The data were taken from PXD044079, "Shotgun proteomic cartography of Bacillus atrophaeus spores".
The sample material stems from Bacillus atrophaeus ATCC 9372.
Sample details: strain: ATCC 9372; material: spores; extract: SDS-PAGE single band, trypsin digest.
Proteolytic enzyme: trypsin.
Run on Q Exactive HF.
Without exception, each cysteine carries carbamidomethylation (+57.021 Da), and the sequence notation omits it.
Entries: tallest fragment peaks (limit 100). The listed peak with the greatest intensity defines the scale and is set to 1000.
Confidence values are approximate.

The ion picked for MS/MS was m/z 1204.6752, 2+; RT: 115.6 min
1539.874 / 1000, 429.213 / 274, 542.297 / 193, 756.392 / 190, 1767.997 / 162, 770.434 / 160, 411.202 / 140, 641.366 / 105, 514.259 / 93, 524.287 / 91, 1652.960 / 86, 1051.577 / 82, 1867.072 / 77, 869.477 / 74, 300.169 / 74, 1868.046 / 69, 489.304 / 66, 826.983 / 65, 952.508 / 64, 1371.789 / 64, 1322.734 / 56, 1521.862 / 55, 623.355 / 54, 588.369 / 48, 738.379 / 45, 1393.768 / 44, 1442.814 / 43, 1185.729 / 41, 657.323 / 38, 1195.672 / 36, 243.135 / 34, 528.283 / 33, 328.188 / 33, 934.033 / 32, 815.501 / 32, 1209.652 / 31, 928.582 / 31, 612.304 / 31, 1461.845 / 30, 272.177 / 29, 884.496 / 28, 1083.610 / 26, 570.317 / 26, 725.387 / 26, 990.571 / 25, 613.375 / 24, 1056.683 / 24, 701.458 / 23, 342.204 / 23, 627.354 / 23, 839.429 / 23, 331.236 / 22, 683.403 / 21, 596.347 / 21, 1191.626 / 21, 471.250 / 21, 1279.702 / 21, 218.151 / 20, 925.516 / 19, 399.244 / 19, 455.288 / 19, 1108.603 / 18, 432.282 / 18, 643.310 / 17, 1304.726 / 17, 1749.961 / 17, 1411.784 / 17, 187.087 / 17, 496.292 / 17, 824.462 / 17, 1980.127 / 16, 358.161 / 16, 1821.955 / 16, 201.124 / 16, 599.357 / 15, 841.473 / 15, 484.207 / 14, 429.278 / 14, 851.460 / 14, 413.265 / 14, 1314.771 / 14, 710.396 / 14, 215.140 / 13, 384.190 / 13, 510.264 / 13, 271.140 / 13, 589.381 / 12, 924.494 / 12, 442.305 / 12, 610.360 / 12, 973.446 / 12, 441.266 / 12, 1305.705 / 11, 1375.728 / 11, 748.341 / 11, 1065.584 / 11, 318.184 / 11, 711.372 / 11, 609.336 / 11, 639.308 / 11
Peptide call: ELWLVDIPAGEEKLNIVGTLAK
Reliability: 99%
Mass error: -0.2 ppm
Backbone bonds with an ion: 19 of 21
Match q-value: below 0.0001
Protein match: 6-phospho-beta-glucosidase (BATR1942_17235, A0ABM5M2X5)
Protein positions: 35-56
Observed mass: 2407.336 Da
Residues the ladder does not order: E1-L2, A21-K22
Peak assignments: 201.12 is y2-NH3 | 215.14 is a2 | 218.15 is y2 | 243.14 is b2 | 272.18 is int LW-CO | 300.17 is int LW | 328.19 is int LVD | 331.24 is y3 | 411.20 is b3-H2O | 429.21 is b3 | 432.28 is y4 | 484.21 is int PAGEE | 489.30 is y5 | 524.29 is b4-H2O | 542.30 is b4 | 588.37 is y6 | 613.38 is a5 | 623.36 is b5-H2O | 641.37 is b5 | 701.46 is y7 | 738.38 is b6-H2O | 756.39 is b6 | 770.43 is y15++ | 815.50 is y8 | 826.98 is y16++ | 851.46 is b7-H2O | 869.48 is b7 | 884.50 is y17++ | 925.52 is y18-NH3++ | 928.58 is y9 | 934.03 is y18++ | 990.57 is y19++ | 1056.68 is y10 | 1083.61 is y20++ | 1185.73 is y11 | 1195.67 is parent-H2O++ | 1314.77 is y12 | 1371.79 is y13 | 1442.81 is y14 | 1521.86 is y15-H2O | 1539.87 is y15 | 1652.96 is y16 | 1749.96 is y17-H2O | 1768.00 is y17 | 1867.07 is y18 | 1980.13 is y19